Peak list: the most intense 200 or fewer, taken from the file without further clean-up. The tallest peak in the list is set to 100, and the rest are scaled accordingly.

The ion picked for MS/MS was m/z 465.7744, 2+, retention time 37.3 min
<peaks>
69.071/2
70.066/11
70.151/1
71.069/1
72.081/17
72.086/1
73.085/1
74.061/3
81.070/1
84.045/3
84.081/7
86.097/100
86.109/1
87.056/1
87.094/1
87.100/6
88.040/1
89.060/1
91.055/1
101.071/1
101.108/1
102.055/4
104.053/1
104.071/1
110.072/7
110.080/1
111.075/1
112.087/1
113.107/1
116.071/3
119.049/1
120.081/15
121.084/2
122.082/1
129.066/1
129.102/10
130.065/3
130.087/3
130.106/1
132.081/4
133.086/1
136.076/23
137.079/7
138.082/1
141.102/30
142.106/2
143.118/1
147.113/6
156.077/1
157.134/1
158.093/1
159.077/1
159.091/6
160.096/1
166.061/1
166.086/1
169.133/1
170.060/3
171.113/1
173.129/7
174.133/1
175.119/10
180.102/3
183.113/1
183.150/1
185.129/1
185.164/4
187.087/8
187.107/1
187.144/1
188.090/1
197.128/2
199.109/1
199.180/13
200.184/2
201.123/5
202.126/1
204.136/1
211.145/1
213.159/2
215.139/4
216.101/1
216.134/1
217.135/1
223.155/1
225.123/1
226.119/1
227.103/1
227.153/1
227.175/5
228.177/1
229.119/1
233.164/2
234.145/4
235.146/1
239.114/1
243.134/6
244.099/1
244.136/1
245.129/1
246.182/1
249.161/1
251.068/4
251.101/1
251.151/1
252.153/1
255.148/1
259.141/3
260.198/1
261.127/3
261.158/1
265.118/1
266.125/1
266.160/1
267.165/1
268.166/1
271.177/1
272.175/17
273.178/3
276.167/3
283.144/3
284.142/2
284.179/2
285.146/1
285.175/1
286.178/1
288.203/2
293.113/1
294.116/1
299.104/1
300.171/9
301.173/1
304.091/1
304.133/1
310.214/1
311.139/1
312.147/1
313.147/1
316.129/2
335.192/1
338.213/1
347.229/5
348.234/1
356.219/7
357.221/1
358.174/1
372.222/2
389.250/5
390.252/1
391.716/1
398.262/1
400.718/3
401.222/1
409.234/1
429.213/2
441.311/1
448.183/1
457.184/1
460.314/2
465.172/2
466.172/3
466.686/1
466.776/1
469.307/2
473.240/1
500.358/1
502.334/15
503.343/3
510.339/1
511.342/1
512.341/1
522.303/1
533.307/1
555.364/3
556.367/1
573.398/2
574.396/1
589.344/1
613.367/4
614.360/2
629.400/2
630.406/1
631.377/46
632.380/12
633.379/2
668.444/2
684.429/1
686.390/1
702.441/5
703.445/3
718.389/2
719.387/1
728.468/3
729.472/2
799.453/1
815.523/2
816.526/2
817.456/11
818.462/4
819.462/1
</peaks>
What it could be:
1) LWELLTR, very strong
Modifications: none
Chemical formula: C44H71N11O11
Monoisotopic mass: 929.5335 Da
Share of listed intensity explained: 48%
Precursor neutral mass: 929.534 Da
Explained peaks: 175.119 (y1) | 276.167 (y2) | 389.250 (y3) | 502.334 (y4) | 631.377 (y5) | 817.456 (y6) | 409.234 (y6 2+) | 300.171 (b2) | 429.213 (b3) | 158.093 (y1-NH3) | 259.141 (y2-NH3) | 372.222 (y3-NH3) | 613.367 (y5-H2O) | 799.453 (y6-H2O) | 400.718 (y6-NH3 2+) | 272.175 (a2) | 187.144 (int(LT-CO)) | 197.128 (int(LT-H2O)) | 199.180 (int(LL-CO)) | 215.139 (int(LT)) | 225.123 (int(EL-H2O)) | 227.175 (int(LL)) | 243.134 (int(EL)) | 316.129 (int(WE)) | 356.219 (int(ELL)) | 74.061 (immonium T) | 84.045 (immonium E-H2O) | 86.097 (immonium L/I) | 102.055 (immonium E) | 112.087 (immonium R-NH3) | 159.091 (immonium W) | 160.096 (immonium W isotope) | 200.184 (int(LL-CO) isotope) | 228.177 (int(LL) isotope) | 244.136 (int(EL) isotope) | 273.178 (a2 isotope) | 301.173 (b2 isotope) | 357.221 (int(ELL) isotope) | 390.252 (y3 isotope) | 401.222 (y6-NH3 2+ isotope) | 632.380 (y5 isotope) | 633.379 (y5 2nd isotope) | 818.462 (y6 isotope) | 819.462 (y6 2nd isotope)

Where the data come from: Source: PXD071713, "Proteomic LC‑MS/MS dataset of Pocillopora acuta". The sample was prepared from Pocillopora acuta. Recorded for this sample: material: whole larvae (pool of 10); time: stage 4 settler. Proteins were cut into peptides with trypsin. Fragmentation by HCD; spectra measured on Q Exactive HF.